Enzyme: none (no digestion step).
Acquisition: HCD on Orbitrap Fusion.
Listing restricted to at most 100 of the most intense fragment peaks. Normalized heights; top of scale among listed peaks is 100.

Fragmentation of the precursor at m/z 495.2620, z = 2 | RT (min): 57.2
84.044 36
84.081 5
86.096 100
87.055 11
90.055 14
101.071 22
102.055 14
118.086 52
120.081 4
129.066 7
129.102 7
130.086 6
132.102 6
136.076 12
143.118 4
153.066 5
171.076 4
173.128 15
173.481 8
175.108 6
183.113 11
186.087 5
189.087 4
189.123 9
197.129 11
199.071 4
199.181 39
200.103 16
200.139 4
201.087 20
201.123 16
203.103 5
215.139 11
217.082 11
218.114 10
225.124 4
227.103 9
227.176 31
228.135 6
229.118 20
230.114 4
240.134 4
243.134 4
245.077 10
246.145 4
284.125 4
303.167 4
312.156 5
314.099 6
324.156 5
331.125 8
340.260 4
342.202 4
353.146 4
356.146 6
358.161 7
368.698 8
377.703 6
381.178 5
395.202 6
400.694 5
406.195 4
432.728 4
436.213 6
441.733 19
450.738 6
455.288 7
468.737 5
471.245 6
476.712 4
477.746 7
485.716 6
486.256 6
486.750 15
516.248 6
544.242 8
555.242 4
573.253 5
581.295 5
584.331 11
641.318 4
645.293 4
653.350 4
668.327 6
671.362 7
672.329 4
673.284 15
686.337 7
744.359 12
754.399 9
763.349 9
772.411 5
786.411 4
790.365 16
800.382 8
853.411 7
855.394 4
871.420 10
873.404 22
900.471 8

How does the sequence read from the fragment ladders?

Precursor at m/z 495.2620 and 2+, hence neutral mass 988.509 Da.

y ladder from the C-terminus, baseline water + proton = 19.018:
y1 90.055: +71.037 = A
y2 218.114: +128.059 = Q
y4 406.195: +188.081 = perhaps G + M, or S + T (order unknown)
y(n) 763.349: +357.154 = unidentified residues
Between the last y ion and the whole peptide (MH+): 226.17 = tentatively L/I + L/I

Start at 1.007 (a proton) and follow the b series from the N-terminus:
b2 227.176: +226.169 = tentatively L/I + L/I
b3 340.260: +113.084 = L/I
b4 455.288: +115.028 = D
b5 584.331: +129.043 = E
b6 671.362: +87.031 = S
b7 772.411: +101.049 = T
b8 900.471: +128.060 = Q
From the last b ion up to MH+ less water: 71.04 = A

That gives (226.169 Da)LDESTQA; these steps do not settle the rest. Leu and Ile weigh the same, so both are written L.

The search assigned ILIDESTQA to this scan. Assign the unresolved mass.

226.169 = IL (calculated 226.168)
The whole peptide comes to 988.508 Da, against 988.509 measured.

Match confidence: almost certain
Annotation: [(84.044, "imm E-H2O"), (86.096, "imm L/I"), (90.055, "y1"), (101.071, "imm Q"), (102.055, "imm E"), (199.181, "a2"), (200.103, "y2-H2O"), (201.087, "y2-NH3"), (218.114, "y2"), (227.176, "b2"), (340.260, "b3"), (342.202, "int LID"), (358.161, "int IDE"), (406.195, "y4"), (455.288, "b4"), (471.245, "int LIDE"), (486.256, "precursor-H2O++"), (486.750, "precursor-NH3++"), (584.331, "b5"), (653.350, "b6-H2O"), (671.362, "b6"), (754.399, "b7-H2O"), (763.349, "y7"), (772.411, "b7"), (900.471, "b8")]